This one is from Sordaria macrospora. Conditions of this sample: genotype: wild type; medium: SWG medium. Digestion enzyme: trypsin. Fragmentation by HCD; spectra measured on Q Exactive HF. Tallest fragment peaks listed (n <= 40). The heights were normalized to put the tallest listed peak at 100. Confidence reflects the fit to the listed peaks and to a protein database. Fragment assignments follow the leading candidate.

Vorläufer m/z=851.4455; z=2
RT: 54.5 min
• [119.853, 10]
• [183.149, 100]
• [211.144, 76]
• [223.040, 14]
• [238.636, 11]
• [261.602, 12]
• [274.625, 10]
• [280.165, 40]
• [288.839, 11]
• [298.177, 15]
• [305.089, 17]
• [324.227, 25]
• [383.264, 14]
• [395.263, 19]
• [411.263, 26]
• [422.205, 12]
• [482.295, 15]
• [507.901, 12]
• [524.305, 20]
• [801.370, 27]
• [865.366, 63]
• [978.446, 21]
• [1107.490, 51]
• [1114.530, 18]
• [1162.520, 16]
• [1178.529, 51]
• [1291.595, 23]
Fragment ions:
y3 422.205
y8 865.366
y9 978.446
y10 1107.490
y11 1178.529
y12 1291.595
b3 298.177
b4 411.263
y8-CH4SO 801.370
y11-CH4SO 1114.530
b3-H2O 280.165
a4 383.264
internal PI-CO 183.149
internal PI 211.144
internal PIL 324.227
internal PILA 395.263
internal PILAE 524.305
Sequence: ISPILAEIGADAEM[Oxidation]QK
Conf.: 0.90
PTMs: oxidation on M14 | Theoretical neutral mass: 1700.8655 Da | Mass error: +6.4 ppm | Explained intensity: 82% | Cleavages seen: 7 of 15 | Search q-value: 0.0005